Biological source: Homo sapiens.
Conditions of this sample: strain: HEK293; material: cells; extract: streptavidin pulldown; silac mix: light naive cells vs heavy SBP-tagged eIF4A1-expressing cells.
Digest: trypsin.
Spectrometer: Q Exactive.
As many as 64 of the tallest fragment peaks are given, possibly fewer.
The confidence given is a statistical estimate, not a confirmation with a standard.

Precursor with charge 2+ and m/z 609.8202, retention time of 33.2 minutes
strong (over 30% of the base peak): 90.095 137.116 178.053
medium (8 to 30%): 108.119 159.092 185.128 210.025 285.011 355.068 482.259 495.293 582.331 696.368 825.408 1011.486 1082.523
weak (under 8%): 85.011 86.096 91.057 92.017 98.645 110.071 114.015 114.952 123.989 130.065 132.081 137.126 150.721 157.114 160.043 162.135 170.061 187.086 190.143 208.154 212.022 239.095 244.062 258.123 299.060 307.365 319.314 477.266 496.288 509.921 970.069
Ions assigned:
ion	m/z
y1 +R[+10.0083]	185.128
y4 +PNV	495.293
y5 +S	582.331
y6 +N	696.368
y7 +E	825.408
y8 +W	1011.486
y9 +A	1082.523
b2 +K[+8.0142]A	208.154
b2-18	190.143
W immonium	159.092
Putative peptide: K[+8.0142]AWENSPNVR[+10.0083]
Reliability: 99%
Theoretical neutral mass: 1217.6272 Da; Error: -1.1 ppm; Cleavages seen: 7 of 9; Source protein: Protein PRRC2C (PRRC2C, Q9Y520); Position in protein: 2255-2264; Order not shown by the fragments: P7-V9